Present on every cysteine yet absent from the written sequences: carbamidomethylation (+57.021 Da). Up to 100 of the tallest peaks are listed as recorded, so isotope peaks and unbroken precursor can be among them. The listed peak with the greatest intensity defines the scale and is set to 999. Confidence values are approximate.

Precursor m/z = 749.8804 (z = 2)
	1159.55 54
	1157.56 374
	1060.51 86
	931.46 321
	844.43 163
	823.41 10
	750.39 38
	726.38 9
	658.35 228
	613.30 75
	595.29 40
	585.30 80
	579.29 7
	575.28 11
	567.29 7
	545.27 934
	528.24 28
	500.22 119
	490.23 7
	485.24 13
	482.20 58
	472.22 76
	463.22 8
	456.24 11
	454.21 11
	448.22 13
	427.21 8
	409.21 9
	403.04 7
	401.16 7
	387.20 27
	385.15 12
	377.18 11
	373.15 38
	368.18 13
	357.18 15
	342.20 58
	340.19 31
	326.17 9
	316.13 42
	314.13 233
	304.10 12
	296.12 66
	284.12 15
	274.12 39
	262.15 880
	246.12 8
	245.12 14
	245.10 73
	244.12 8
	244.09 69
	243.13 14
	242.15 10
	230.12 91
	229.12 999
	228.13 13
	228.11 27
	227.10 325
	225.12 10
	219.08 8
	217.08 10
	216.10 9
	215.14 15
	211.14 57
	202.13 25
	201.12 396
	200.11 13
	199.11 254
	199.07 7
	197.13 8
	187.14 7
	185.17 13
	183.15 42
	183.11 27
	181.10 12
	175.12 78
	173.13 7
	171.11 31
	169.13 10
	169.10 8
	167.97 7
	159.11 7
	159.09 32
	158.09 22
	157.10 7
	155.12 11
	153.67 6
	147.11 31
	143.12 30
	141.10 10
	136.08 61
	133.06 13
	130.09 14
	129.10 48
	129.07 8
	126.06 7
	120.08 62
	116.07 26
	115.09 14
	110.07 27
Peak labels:
m/z 175.12: y1 +R
m/z 262.15: y2 +S
m/z 377.18: y3 +D
m/z 448.22: y4 +A
m/z 545.27: y5 +P
m/z 658.35: y6 +I
m/z 844.43: y7 +W
m/z 931.46: y8 +S
m/z 1060.51: y9 +E
m/z 1157.56: y10 +P
m/z 579.29: y10^2+
m/z 229.12: b2 +VE
m/z 342.20: b3 +L
m/z 158.09: y1-NH3
m/z 528.24: y5-NH3
m/z 201.12: a2
m/z 141.10: internal PA-CO
m/z 169.10: internal PA
m/z 183.15: internal LP-CO
m/z 199.07: internal ES-H2O
m/z 199.11: internal PE-CO
m/z 211.14: internal LP
m/z 215.14: internal EL-CO
m/z 217.08: internal ES
m/z 225.12: internal EL-H2O
m/z 227.10: internal PE
m/z 243.13: internal EL
m/z 246.12: internal SW-CO
m/z 274.12: internal SW
m/z 284.12: internal PAD
m/z 296.12: internal PES-H2O
m/z 314.13: internal PES
m/z 340.19: internal ELP
m/z 387.20: internal SWI
m/z 500.22: internal PESW
m/z 613.30: internal PESWI
m/z 159.09: immonium W
m/z 200.11: internal PE-CO iso1
m/z 202.13: a2 iso1
m/z 228.11: internal PE iso1
m/z 230.12: b2 iso1
Possible peptides:
- VELPESWIPADSR: 0.99
Chemical formula: C67H103N17O22; Theoretical neutral mass: 1497.7464 Da; Share of listed intensity explained: 83%; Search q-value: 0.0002; Protein match: GTP cyclohydrolase II (SMACR_07018, A0A8S8ZCW7); Position in protein: 479-491; Neutral mass: 1497.746 Da; Residues the ladder does not order: V1-E2

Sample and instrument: The sample was prepared from Sordaria macrospora. Mycelium grown 3 days in BMM, biotin pulse; lysis, Strep-Tactin affinity capture of biotinylated proteins, SDS-PAGE, in-gel trypsin digestion, C18 StageTips; nanoLC C18 on Q Exactive HF, data-dependent top10 HCD; MaxQuant LFQ. Digestion enzyme: trypsin. Note that the instrument was Q Exactive HF. Note that fragments of known charge are reported as if singly charged.